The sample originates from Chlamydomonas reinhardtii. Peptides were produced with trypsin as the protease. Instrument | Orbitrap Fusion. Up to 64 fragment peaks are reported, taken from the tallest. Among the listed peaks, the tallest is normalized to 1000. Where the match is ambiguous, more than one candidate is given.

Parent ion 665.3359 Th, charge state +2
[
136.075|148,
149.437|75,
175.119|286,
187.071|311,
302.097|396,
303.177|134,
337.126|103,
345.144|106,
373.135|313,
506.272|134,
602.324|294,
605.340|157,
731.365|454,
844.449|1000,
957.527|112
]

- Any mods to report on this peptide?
  No, none to report.

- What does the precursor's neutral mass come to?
  1328.657 Da, from (m/z − 1.00728) × 2.

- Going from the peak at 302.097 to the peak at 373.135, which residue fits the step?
  Measured gap 71.038 versus residue mass 71.037: a match to alanine (A).

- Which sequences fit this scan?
  GEDAIIEAVEQR, 0.99

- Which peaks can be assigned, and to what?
    844.45 y7
  731.37 y6
  302.10 b3
  373.14 b4
  187.07 b2
  602.32 y5
  175.12 y1
  506.27 y9-NH3^2
  303.18 y2
  957.53 y8

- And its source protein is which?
  procollagen-proline 4-dioxygenase (CHLRE_14g626200v5, A0A2K3CYD1), residues 97 to 108.

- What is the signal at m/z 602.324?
  The identity of the m/z 602.324 peak is y5: the last 5 residues (AVEQR), charge 1+.